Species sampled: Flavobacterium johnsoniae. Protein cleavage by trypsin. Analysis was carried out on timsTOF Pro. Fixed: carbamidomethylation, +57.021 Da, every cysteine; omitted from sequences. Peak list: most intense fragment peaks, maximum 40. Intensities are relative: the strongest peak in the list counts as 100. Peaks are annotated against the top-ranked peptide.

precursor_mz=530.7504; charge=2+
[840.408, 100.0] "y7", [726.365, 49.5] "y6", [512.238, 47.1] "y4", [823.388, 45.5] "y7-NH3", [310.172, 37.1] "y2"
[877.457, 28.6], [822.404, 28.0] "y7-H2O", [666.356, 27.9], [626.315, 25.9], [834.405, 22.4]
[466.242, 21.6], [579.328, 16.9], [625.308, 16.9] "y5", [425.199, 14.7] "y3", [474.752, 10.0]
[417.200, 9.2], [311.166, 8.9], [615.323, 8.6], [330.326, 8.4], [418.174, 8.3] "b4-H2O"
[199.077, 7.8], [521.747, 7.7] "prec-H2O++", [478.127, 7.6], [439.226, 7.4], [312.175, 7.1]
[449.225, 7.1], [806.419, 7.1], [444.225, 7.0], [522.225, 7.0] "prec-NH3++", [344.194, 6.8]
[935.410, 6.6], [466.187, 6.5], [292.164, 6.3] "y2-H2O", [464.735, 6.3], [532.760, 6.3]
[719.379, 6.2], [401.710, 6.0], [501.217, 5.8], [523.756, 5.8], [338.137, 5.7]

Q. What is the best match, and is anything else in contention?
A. GYNTISDYK (prob. 99%)